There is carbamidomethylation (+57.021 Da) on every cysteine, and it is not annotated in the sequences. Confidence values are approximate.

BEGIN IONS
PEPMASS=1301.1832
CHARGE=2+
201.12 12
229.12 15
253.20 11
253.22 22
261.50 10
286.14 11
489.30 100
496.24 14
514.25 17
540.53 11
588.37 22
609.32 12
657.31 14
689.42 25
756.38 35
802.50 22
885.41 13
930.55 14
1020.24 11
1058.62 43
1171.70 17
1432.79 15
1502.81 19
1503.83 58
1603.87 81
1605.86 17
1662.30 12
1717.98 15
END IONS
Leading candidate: EVLDGLEELTAEMLQQLTVTQIK
Confidence: 0.99
Theoretical neutral mass: 2600.3619 Da
Error: -3.9 ppm
Matched intensity: 71%
Cleavages seen: 13 of 22
Protein match: serine--tRNA ligase (NEMVEDRAFT_v1g239510, A7RN37)
Taxon: Nematostella vectensis
Measured neutral mass: 2600.352 Da
Labelled peaks:
y4	489.30
y14	1603.87
y9	1058.62
b7	756.38
y6	689.42
y7	802.50
y5	588.37
y13	1502.81
y10	1171.70
b5	514.25
b2	229.12
b5-H2O	496.24
y8	930.55
b8	885.41
a2	201.12
b6-H2O	609.32
internal LDG	286.14

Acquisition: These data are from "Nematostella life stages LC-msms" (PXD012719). Species of origin: Nematostella vectensis. Peptides were generated by digestion with trypsin. MS instrument: Q Exactive. Processing: isotope clusters collapsed and converted to charge 1; other peaks left as measured.